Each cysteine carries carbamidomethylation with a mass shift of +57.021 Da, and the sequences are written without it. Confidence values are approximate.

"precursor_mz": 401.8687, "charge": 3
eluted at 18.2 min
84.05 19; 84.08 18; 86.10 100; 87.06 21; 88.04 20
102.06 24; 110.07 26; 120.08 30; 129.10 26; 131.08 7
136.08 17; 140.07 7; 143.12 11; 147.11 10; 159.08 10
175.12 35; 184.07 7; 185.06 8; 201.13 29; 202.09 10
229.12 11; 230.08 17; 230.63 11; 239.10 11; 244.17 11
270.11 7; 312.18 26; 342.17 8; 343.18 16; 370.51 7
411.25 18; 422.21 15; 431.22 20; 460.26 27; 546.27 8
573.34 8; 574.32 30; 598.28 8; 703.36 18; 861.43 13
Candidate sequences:
#1 NDLGTEYVHR | 99%
Mods: none | Molecular formula: C51H78N16O18 | Monoisotopic mass: 1202.5680 Da | Mass error: +13.5 ppm | Explained intensity: 69% | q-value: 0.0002 | Source protein: Glutaminase kidney isoform, mitochondrial (GLS, O94925) | Residues: 298-307 | Precursor neutral mass: 1202.584 Da | Termini: one end was not made by the enzyme | Residues the ladder does not order: N1-D2, G4-T5
Peak labels: 175.12 [y1], 312.18 [y2], 411.25 [y3], 574.32 [y4], 703.36 [y5], 861.43 [y7], 431.22 [y7^2], 230.08 [b2], 343.18 [y5-H2O^2], 422.21 [y7-H2O^2], 87.06 [a1], 202.09 [a2], 131.08 [int(GT-CO)], 159.08 [int(GT)], 201.13 [int(DL-CO)], 229.12 [int(DL)], 84.05 [imm. E-H2O], 86.10 [imm. L/I], 88.04 [imm. D], 102.06 [imm. E], 110.07 [imm. H], 136.08 [imm. Y]

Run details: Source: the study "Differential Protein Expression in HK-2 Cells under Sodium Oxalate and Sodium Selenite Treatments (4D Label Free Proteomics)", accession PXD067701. The sample was taken from Homo sapiens. Recorded for this sample: strain: HK-2; material: cells. Protease used: trypsin. Which instrument and fragmentation? Q Exactive and HCD.